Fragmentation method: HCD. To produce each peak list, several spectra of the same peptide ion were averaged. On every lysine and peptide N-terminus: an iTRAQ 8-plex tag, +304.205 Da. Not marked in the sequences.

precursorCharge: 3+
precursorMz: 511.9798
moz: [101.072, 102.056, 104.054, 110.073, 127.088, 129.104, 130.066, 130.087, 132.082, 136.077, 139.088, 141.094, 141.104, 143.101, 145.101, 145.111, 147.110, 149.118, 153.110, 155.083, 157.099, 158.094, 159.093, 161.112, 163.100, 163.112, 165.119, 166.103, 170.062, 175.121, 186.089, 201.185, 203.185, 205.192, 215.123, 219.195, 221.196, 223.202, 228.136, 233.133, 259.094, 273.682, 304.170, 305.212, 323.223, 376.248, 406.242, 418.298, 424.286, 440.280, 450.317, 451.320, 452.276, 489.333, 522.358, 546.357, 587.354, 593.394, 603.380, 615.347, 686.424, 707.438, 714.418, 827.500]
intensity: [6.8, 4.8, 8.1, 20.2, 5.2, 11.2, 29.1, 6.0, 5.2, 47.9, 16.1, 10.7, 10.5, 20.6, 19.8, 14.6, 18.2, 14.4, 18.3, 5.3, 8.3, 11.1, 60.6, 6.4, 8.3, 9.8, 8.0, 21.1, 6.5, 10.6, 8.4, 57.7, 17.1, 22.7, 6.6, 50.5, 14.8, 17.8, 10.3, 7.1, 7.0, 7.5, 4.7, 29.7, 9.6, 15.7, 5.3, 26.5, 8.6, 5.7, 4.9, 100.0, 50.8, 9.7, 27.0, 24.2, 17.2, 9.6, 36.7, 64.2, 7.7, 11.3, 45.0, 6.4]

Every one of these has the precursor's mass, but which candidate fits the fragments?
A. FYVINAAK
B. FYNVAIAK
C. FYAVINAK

FYVINAAK, labeled A.

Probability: 0.99
Annotation: 136.077 [Y immonium] | 305.212 [cleaved tag] | 424.286 [a1] | 451.320 [y1] | 522.358 [y2] | 587.354 [a2] | 593.394 [y3] | 615.347 [b2] | 686.424 [a3] | 707.438 [y4] | 714.418 [b3] | 827.500 [b4]